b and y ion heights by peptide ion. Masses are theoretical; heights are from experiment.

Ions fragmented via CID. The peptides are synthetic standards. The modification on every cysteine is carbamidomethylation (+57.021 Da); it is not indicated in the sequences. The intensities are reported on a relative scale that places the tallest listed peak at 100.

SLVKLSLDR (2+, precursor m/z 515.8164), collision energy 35
175.119	11% y1
201.123	20% b2
290.146	2% y2
300.192	9% b3
366.224	25% y6^2
403.230	7% y3
415.758	46% y7^2
428.287	4% b4
472.300	5% y8^2
490.262	59% y4
541.371	17% b5
603.346	100% y5
628.403	3% b6
731.441	55% y6
741.487	2% b7
830.509	23% y7
856.514	14% b8

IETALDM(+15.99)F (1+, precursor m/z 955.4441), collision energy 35
313.122	8% y2
344.182	3% b3
415.219	9% b4
428.149	23% y3
528.303	26% b5
541.233	41% y4
612.270	32% y5
643.330	53% b6
713.317	100% y6
790.365	88% b7
842.360	9% y7

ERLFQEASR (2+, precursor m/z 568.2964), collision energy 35
175.119	5% y1
262.151	2% y2
286.151	3% b2
333.188	22% y3
399.235	3% b3
425.725	2% y7^2
462.231	7% y4
481.241	3% b8^2
503.775	100% y8^2
590.289	9% y5
674.362	5% b5
737.358	9% y6
803.405	16% b6
850.442	17% y7
874.442	5% b7
961.474	5% b8

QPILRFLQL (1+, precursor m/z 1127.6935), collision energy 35
339.203	1% b3
452.287	2% b4
520.313	2% y4
608.388	11% b5
676.414	11% y5
755.456	8% b6
789.498	14% y6
868.540	11% b7
902.582	20% y7
996.599	100% b8
999.635	11% y8

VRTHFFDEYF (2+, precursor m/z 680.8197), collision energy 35
256.177	1% b2
329.150	9% y2
394.714	1% b6^2
452.227	28% b7^2
458.192	1% y3
494.283	12% b4
502.711	5% y7^2
516.749	65% b8^2
553.235	2% y8^2
573.219	2% y4
598.280	100% b9^2
631.285	3% y9^2
641.352	16% b5
720.288	3% y5
788.420	15% b6
867.356	3% y6
903.447	14% b7
1004.415	2% y7
1032.490	26% b8
1105.463	3% y8
1195.553	4% b9

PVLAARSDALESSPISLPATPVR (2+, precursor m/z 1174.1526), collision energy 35
371.240	3% y3
381.250	2% b4
452.287	2% b5
472.288	1% y4
562.309	2% b11^2
605.825	2% b12^2
608.388	8% b6
640.378	22% y6
677.372	2% y13^2
695.420	3% b7
753.462	6% y7
754.409	2% b15^2
769.433	1% y15^2
810.447	100% b8
840.494	10% y8
854.467	1% b17^2
881.484	6% b9
948.513	4% y18^2
953.578	3% y9
984.031	2% y19^2
994.568	8% b10
1019.550	3% y20^2
1037.563	2% b21^2
1050.631	21% y10
1076.092	5% y21^2
1123.611	40% b11
1125.626	10% y22^2
1137.663	13% y11
1210.643	4% b12
1224.695	46% y12
1297.675	11% b13
1353.737	9% y13
1394.727	1% b14
1466.821	9% y14
1507.812	6% b15
1537.858	93% y15
1594.844	4% b16
1652.885	5% y16
1707.928	17% b17
1739.917	11% y17
1876.017	3% b19
1977.065	3% b20

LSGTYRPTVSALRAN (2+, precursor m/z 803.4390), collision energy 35
544.320	5% y5
567.301	5% b11^2
624.346	9% y11^2
631.352	9% y6
678.357	41% b6
701.894	100% b13^2
703.381	14% y13^2
730.421	9% y7
737.412	50% b14^2
746.897	45% y14^2
775.410	9% b7
928.521	73% y9
975.526	14% b9
1062.558	9% b10
1133.595	14% b11
1246.679	14% b12
1247.686	9% y11

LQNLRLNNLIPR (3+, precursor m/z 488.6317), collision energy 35
242.150	16% b2
272.172	5% y2
313.193	2% b5^2
356.193	3% b3
385.256	17% y3
420.259	1% y7^2
426.756	3% b7^2
469.277	2% b4
498.340	13% y4
540.320	11% b9^2
554.851	12% y9^2
596.862	3% b10^2
611.873	100% y10^2
612.383	89% y5
625.378	3% b5
675.902	17% y11^2

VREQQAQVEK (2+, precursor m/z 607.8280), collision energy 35
256.177	8% b2
276.155	23% y2
356.690	28% b6^2
375.224	16% y3
385.219	2% b3
420.720	17% b7^2
470.254	18% b8^2
480.243	2% y8^2
503.282	3% y4
513.278	14% b4
534.775	10% b9^2
574.320	2% y5
641.337	29% b5
702.378	6% y6
712.374	16% b6
830.437	9% y7
840.432	61% b7
939.501	100% b8
959.479	22% y8
1068.543	80% b9

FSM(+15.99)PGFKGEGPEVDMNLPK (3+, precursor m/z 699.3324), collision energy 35
235.108	1% b2
244.166	1% y2
382.143	5% b3
471.293	2% y4
521.766	4% y9^2
550.276	4% y10^2
602.333	4% y5
614.798	1% y11^2
640.784	2% b12^2
643.308	2% y12^2
683.286	2% b6
690.319	7% b13^2
707.356	2% y13^2
717.360	6% y6
747.832	2% b14^2
780.890	2% y14^2
809.401	4% y15^2
816.428	3% y7
857.927	100% y16^2
868.402	2% b8
926.916	3% b17^2
931.445	5% y17^2
945.471	1% y8
974.961	1% y18^2
975.442	2% b18^2
997.445	2% b9
1054.466	3% b10
1099.545	1% y10

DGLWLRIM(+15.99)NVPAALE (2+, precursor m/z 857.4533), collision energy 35
261.145	1% y2
332.182	1% y3
472.219	2% b4
500.271	56% y5
501.266	9% b8^2
585.303	3% b5
599.340	5% y6
607.821	5% b10^2
656.348	3% b11^2
691.866	10% b12^2
713.383	6% y7
714.887	2% y12^2
727.385	64% b13^2
741.404	6% b6
783.927	86% b14^2
799.940	2% y14^2
973.502	3% y9
1001.524	6% b8
1115.567	5% b9
1129.603	5% y10
1214.635	100% b10
1242.688	3% y11
1382.725	6% b12
1453.762	4% b13